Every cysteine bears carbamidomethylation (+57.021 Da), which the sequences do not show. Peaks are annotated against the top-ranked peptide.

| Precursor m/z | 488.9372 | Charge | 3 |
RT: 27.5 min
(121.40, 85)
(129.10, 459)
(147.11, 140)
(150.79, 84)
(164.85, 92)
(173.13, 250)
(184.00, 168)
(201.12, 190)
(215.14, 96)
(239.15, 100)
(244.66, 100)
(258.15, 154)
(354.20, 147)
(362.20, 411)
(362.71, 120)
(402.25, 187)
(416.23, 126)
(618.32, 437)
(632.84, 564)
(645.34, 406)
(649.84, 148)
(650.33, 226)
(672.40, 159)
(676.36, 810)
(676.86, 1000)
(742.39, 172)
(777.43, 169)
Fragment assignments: 147.11 -> y1 +K, 362.20 -> y3 +SQ, 645.34 -> y5 +PW, 742.39 -> y6 +P, 632.84 -> y11(2+), 676.36 -> y12(2+) +S, 201.12 -> b2 +LS, 129.10 -> y1-18, 258.15 -> y2-17, 173.13 -> a2, 416.23 -> int STAR, 676.86 -> y12(2+) M+1
Candidates, best first:
1) LSTARPPPPWSQK (99%)
Modifications: none; Error: +0.9 ppm; Matched intensity: 67%; Backbone bonds with an ion: 6 of 12; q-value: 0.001; Protein: Protein SCO1 homolog, mitochondrial (SCO1, O75880); Protein positions: 67-79; Organism: Homo sapiens; Residues the ladder does not order: T3-P7, P9-W10, S11-Q12

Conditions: Biological source: Homo sapiens. Sample conditions: extract: immunoprecipitation of PFN1; genotype: wild-type PFN1. Proteins were digested with trypsin. Mass spectrometer Q Exactive, fragmentation HCD.